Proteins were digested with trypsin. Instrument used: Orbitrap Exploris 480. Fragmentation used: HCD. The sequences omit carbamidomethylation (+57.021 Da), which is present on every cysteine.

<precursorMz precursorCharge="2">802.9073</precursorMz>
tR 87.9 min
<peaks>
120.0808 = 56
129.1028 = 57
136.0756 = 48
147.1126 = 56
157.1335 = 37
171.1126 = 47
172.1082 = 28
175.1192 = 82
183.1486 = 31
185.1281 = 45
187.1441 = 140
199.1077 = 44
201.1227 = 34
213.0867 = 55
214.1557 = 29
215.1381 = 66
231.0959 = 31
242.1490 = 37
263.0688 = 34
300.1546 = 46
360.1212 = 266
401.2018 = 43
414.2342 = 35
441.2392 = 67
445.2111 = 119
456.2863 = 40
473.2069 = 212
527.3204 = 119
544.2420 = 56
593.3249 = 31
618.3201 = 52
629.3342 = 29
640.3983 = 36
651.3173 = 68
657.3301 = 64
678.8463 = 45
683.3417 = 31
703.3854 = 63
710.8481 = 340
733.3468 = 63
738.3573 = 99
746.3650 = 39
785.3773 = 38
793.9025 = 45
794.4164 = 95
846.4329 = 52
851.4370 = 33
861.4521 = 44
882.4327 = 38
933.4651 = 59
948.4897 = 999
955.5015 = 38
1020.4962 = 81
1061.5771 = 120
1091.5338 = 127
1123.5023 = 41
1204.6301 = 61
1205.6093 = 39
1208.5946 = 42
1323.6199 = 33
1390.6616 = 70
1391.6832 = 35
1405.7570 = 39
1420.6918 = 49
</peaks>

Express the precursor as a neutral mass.
It is 1603.800 Da, since (m/z − 1.00728) × 2 gives that value.

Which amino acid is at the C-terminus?
It is arginine (R).

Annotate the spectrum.
136.0756 -> imm. Y, 157.1335 -> a2, 175.1192 -> y1, 185.1281 -> b2, 201.1227 -> int. LS, 213.0867 -> int. PD, 263.0688 -> int. DM(ox), 360.1212 -> int. PDM(ox), 473.2069 -> int. PDM(ox)L, 544.2420 -> b5, 593.3249 -> b6-CH4SO, 629.3342 -> a6, 651.3173 -> y5, 657.3301 -> b6, 678.8463 -> y12-CH4SO^2, 683.3417 -> int. PDM(ox)LPL, 710.8481 -> y12^2, 738.3573 -> y6, 746.3650 -> y13^2, 793.9025 -> prec-H2O^2, 851.4370 -> y7, 948.4897 -> y8, 1061.5771 -> y9, 1208.5946 -> y10, 1323.6199 -> y11, 1420.6918 -> y12

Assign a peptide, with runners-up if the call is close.
  LAPDM(ox)LPLSGQYQR (prob. 0.99)

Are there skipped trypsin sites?
No site was missed.

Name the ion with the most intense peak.
At m/z 948.4897: y8, corresponding to the last 8 residues (PLSGQYQR), charge 1+.

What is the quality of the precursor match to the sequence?
Calculated m/z 802.9087 implies an error of -1.7 ppm.